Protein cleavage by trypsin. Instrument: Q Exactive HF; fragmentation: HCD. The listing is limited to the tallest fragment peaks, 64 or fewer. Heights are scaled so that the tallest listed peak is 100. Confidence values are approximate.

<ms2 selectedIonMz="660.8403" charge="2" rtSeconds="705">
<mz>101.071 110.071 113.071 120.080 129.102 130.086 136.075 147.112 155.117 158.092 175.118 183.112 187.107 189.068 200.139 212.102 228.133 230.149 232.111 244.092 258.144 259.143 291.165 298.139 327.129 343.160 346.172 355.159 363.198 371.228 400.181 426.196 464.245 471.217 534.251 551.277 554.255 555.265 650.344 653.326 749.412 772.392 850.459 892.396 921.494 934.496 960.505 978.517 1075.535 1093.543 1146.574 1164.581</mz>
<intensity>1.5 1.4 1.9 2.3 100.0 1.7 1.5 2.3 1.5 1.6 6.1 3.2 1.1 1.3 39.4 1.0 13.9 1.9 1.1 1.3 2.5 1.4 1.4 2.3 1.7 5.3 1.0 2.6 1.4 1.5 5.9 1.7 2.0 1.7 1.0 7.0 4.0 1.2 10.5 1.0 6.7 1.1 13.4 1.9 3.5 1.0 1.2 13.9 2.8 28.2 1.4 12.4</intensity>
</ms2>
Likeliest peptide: (+57.02)-VADGATVVSTSTR [likely]
Precursor neutral mass: 1319.666 Da
Fragment assignments:
* 175.118 = y1
* 363.198 = y3
* 464.245 = y4
* 551.277 = y5
* 650.344 = y6
* 749.412 = y7
* 850.459 = y8
* 921.494 = y9
* 978.517 = y10
* 1093.543 = y11
* 1164.581 = y12
* 228.133 = b2
* 343.160 = b3
* 400.181 = b4
* 471.217 = b5
* 158.092 = y1-NH3
* 346.172 = y3-NH3
* 534.251 = y5-NH3
* 960.505 = y10-H2O
* 1075.535 = y11-H2O
* 554.255 = b6-H2O
* 653.326 = b7-H2O
* 129.102 = a1
* 200.139 = a2
* 187.107 = internal VS
* 244.092 = internal ADG
* 371.228 = internal ATVV